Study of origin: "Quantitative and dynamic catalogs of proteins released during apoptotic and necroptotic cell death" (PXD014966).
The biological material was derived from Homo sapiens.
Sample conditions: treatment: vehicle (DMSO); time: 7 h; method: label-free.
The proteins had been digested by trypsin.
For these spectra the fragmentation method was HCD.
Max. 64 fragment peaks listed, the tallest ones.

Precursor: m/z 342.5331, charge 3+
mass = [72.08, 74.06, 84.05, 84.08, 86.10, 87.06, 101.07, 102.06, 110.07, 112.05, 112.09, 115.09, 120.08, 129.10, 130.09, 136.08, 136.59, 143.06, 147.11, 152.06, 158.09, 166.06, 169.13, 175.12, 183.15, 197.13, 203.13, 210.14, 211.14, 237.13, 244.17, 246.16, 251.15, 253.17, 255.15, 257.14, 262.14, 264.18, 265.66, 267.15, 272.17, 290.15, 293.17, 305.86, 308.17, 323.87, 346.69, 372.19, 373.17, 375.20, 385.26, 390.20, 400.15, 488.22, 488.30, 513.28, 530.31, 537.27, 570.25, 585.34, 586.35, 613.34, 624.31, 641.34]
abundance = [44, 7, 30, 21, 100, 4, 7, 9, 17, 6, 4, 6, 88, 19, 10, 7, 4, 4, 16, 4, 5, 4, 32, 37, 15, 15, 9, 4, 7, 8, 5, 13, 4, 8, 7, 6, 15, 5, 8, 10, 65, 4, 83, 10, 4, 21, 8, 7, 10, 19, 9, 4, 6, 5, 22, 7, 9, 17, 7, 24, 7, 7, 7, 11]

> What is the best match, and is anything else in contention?
LRENQLPR
ID confidence: 98%

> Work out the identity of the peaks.
84.05 imm. E-H2O, 86.10 imm. L/I, 87.06 imm. N, 101.07 imm. Q, 102.06 imm. E, 112.09 imm. R-NH3, 136.59 y2²⁺, 158.09 y1-NH3, 175.12 y1, 253.17 b2-NH3, 255.15 y2-NH3, 257.14 b4²⁺, 272.17 y2, 385.26 y3, 513.28 b4, 613.34 a5, 624.31 b5-NH3, 641.34 b5

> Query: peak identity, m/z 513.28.
The ion b4 accounts for m/z 513.28: the first 4 residues (LREN), charge 1+.

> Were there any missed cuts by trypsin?
1 skipped, after R2.

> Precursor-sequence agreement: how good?
Calculation gives m/z 342.5332, hence an error of -0.3 ppm.